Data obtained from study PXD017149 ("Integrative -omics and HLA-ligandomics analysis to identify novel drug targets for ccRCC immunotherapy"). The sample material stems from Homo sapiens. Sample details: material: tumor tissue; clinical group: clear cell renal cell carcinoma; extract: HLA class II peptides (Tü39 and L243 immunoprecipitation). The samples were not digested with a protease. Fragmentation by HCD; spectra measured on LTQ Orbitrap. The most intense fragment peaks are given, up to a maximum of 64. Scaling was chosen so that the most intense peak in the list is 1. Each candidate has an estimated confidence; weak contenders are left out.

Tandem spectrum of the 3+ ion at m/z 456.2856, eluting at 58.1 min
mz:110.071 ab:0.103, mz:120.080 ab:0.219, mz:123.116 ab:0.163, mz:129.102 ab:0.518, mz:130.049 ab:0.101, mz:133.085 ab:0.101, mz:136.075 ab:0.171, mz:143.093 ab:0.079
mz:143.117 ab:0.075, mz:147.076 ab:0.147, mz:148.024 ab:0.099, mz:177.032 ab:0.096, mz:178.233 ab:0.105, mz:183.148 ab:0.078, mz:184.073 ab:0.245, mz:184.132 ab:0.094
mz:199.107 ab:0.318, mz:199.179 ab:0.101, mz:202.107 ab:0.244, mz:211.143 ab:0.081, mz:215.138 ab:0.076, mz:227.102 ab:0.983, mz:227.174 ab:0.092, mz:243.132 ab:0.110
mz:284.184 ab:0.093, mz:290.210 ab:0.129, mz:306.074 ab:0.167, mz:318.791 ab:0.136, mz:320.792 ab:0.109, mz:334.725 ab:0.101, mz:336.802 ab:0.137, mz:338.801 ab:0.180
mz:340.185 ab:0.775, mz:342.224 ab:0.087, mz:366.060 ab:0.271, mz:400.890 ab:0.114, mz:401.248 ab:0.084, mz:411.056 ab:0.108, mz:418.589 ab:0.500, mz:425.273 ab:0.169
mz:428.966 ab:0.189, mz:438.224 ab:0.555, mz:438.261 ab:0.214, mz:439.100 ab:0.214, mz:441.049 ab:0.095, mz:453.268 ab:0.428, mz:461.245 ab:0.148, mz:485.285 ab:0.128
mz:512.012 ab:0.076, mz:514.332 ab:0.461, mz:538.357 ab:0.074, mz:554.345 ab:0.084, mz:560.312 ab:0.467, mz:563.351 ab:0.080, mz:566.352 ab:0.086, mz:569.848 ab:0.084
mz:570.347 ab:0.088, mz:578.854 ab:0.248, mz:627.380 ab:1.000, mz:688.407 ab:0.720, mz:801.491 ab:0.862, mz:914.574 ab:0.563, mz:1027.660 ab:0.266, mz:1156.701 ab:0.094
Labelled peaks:
* 147.076 = y1
* 461.245 = y4
* 560.312 = y5
* 688.407 = y6
* 801.491 = y7
* 401.248 = y7²⁺
* 914.574 = y8
* 1027.660 = y9
* 514.332 = y9²⁺
* 1156.701 = y10
* 578.854 = y10²⁺
* 627.380 = y11²⁺
* 418.589 = y11³⁺
* 211.143 = b2
* 340.185 = b3
* 453.268 = b4
* 566.352 = b5
* 130.049 = y1-NH3
* 569.848 = y10-H2O²⁺
* 183.148 = a2
* 425.273 = a4
* 538.357 = a5
* 199.107 = int(PE-CO)
* 199.179 = int(II-CO)
* 215.138 = int(EI-CO)
* 227.102 = int(PE)
* 227.174 = int(II)
* 243.132 = int(EI)
* 570.347 = y10-H2O²⁺ 13C
Peptide: IPEIIIKVRGTQ - very high, 99%
Chemical formula: C62H111N17O17
Share of listed intensity explained: 62%
Species: Homo sapiens
Residues whose order the peaks leave open: R9-T11